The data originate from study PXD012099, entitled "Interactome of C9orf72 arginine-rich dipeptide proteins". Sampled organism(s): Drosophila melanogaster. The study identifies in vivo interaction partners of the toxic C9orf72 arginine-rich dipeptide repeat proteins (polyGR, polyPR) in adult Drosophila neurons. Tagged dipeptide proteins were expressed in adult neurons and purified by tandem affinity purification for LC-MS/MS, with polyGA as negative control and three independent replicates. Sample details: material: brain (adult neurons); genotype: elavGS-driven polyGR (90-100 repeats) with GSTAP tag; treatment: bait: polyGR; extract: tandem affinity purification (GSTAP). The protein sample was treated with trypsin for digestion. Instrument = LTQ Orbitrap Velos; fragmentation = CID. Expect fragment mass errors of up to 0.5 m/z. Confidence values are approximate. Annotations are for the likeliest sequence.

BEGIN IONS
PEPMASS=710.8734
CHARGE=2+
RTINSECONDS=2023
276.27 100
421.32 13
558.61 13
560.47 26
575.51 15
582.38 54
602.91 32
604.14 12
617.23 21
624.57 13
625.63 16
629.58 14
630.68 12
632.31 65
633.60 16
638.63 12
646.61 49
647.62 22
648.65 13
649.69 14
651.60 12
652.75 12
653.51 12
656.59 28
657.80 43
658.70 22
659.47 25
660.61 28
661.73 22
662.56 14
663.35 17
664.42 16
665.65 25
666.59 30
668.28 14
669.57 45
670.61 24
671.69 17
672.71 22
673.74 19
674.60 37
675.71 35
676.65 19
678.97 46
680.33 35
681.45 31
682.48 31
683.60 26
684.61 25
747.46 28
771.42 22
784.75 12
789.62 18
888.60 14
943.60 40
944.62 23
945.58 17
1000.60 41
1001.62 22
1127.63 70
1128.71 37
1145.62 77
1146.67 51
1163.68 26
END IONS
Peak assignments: 276.27 y2, 632.31 y5, 747.46 y6, 943.60 y8, 1000.60 y9, 1163.68 y10, 582.38 y10++, 646.61 y11++, 421.32 b3, 1145.62 b10, 771.42 b7-H2O, 1127.63 b10-H2O, 944.62 y8 isotope, 1001.62 y9 isotope, 1128.71 b10-H2O isotope, 1146.67 b10 isotope
Putative peptide: EKYGPVDKLDTR, probability 0.99
Matched intensity: 41%
Backbone bonds with an ion: 7 of 11
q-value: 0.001